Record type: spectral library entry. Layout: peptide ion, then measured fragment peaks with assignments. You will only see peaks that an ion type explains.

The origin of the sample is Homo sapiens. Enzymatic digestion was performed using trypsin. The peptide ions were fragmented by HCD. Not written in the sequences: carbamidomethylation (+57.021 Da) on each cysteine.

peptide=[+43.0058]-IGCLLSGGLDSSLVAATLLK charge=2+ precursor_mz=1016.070
129.102	19	a1
130.086	8	y1-NH3
133.043	14	Imm-C(cam)
147.113	17	y1
157.097	18	b1
199.180	6	internal LL-CO
214.118	9	b2
218.059	27	internal GC
227.175	7	internal LL
246.127	5	internal CL-CO
260.197	17	y2
274.121	6	internal CL
331.143	65	internal GCL
346.154	6	a3
373.281	14	y3
374.149	82	b3
387.206	6	internal CLL
444.226	19	internal GCLL
459.237	8	a4
474.328	35	y4
487.233	100	b4
545.365	23	y5
600.317	38	b5
616.404	49	y6
687.344	9	b6
715.473	18	y7
801.387	9	b8
828.560	9	y8
915.595	13	y9
1002.623	23	y10
1117.647	44	y11
1230.735	15	y12
1287.752	30	y13
1344.774	60	y14
1413.783	7	y15-H2O
1431.806	89	y15
1544.895	22	y16
Confidence: almost certain

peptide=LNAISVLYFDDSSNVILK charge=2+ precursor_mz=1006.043
129.103	5	y1-H2O
130.087	9	y1-NH3
136.076	8	Imm-Y
147.113	14	y1
157.134	3	internal AI-CO
159.113	3	internal SV-CO
185.129	3	internal AI
186.088	11	internal NA
187.109	4	internal SV
211.108	13	b2-NH3
227.175	3	internal IL
228.135	81	b2
260.197	12	y2
281.162	5	b3-H2O
282.149	3	b3-NH3
299.172	100	b3
373.280	15	y3
384.263	9	a4
386.204	4	internal NAIS
395.231	5	b4-NH3
412.257	4	b4
472.350	5	y4
580.347	20	b6-H2O
586.396	4	y5
598.360	12	b6
673.426	4	y6
760.458	18	y7
875.480	17	y8
990.510	17	y9
1137.579	31	y10
1300.646	33	y11
1413.726	14	y12
1512.780	4	y13
1599.838	5	y14
Confidence: almost certain

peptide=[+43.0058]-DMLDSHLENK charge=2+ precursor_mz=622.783
129.102	55	y1-H2O
130.086	23	y1-NH3
131.045	17	a1
147.113	42	y1
159.040	20	b1
225.098	30	internal SH
244.129	19	y2-NH3
251.151	17	internal HL
261.156	55	y2
262.086	19	a2
272.070	13	b2-H2O
290.081	61	b2
322.115	16	internal DSH-H2O
338.182	19	internal SHL
340.125	59	internal DSH
360.159	16	internal MLD
362.182	11	internal HLE-H2O
364.190	16	y6²⁺
372.188	31	y3-H2O
380.193	11	internal HLE
390.199	23	y3
421.705	9	y7²⁺
453.209	70	internal LDSH
467.226	17	internal SHLE
478.246	18	y8²⁺
494.236	8	internal HLEN
503.283	50	y4
543.767	12	y9²⁺
640.342	27	y5
710.350	9	y6-NH3
727.374	57	y6
742.281	11	b6
824.392	15	y7-H2O
825.376	18	y7-NH3
842.401	100	y7
938.461	9	y8-NH3
955.485	52	y8
Confidence: almost certain